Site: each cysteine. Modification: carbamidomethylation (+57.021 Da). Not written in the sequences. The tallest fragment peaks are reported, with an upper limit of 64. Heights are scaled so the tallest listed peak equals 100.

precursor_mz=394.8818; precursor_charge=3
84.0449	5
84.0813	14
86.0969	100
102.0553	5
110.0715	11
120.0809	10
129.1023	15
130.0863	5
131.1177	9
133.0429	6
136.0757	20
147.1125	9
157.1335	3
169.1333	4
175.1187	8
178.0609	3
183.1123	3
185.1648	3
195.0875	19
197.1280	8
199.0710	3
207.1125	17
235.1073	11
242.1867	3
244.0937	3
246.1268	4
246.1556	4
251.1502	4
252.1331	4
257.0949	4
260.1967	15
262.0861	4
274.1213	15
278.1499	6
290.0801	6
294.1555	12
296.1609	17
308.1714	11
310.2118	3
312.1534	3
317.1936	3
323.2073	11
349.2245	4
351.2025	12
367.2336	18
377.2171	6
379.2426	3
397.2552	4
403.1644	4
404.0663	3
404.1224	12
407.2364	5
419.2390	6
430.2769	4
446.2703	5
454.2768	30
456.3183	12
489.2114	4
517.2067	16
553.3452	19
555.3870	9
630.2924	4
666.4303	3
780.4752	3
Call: LCENIVGHLK (99%)
Mods: only the fixed ones | Monoisotopic mass: 1181.6227 Da | Mass error: +0.8 ppm | Order not fixed by the main ion series: L1-C2
Assignments: y1 at 147.11, y2 at 260.20, y3 at 397.26, y4 at 454.28, y5 at 553.35, y6 at 666.43, y7 at 780.48, b2 at 274.12, b3 at 403.16, b4 at 517.21, b5 at 630.29, y1-H2O at 129.10, y1-NH3 at 130.09, y2-H2O at 242.19, y3-H2O at 379.24, a2 at 246.13, a4 at 489.21, internal-GH at 195.09, internal-EN at 244.09, internal-HL at 251.15, internal-CE-CO at 262.09, internal-CE at 290.08, internal-VGH at 294.16, internal-GHL at 308.17, internal-CEN at 404.12, internal-IVGH at 407.24, immonium E-H2O at 84.04, immonium K-NH3 at 84.08, immonium L/I at 86.10, immonium E at 102.06, immonium H at 110.07, immonium C(cam) at 133.04

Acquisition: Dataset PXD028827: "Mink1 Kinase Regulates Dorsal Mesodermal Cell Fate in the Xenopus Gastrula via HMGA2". This sample is of Xenopus tropicalis origin. Embryos lysed in RIPA buffer with protease and phosphatase inhibitors, soluble fraction kept, Bradford quantification; peptides split into enriched and flow-through fractions; LC-MS/MS on Orbitrap. Sample details: material: whole embryo lysate, soluble fraction; genotype: wild type; treatment: uninjected control; time: stage 12. The measurements were made on LTQ Orbitrap Elite.